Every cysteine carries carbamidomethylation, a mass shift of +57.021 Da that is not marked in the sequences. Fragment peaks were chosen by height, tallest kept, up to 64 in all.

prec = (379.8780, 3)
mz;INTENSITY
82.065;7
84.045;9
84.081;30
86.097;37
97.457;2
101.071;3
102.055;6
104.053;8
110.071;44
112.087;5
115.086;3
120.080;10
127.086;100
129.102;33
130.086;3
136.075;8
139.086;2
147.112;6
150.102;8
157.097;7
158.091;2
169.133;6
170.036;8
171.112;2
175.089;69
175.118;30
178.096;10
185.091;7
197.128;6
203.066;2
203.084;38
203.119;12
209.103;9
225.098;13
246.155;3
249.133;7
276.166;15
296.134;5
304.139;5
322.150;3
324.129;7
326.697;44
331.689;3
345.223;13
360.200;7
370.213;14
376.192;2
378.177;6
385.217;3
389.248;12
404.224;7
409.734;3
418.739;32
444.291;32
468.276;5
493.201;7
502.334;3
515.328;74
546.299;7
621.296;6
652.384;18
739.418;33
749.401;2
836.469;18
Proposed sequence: AMVPSHAVVAR (confident)
Modifications: none; Monoisotopic mass: 1136.6124 Da; Precursor mass error: -0.2 ppm; Species: Bos taurus; Specificity: one end was not made by the enzyme
Marked peaks:
* 175.118 = y1
* 246.155 = y2
* 345.223 = y3
* 444.291 = y4
* 515.328 = y5
* 652.384 = y6
* 326.697 = y6(2+)
* 739.418 = y7
* 370.213 = y7(2+)
* 836.469 = y8
* 418.739 = y8(2+)
* 468.276 = y9(2+)
* 203.084 = b2
* 158.091 = y1-NH3
* 409.734 = y8-H2O(2+)
* 175.089 = a2
* 157.097 = int. PS-CO
* 169.133 = int. VP-CO
* 171.112 = int. AV
* 185.091 = int. PS
* 197.128 = int. VP
* 209.103 = int. HA
* 225.098 = int. SH
* 296.134 = int. SHA
* 304.139 = int. PSH-H2O
* 322.150 = int. PSH
* 104.053 = M immonium
* 110.071 = H immonium
* 112.087 = R-NH3 immonium

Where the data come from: Proteolytic enzyme: trypsin.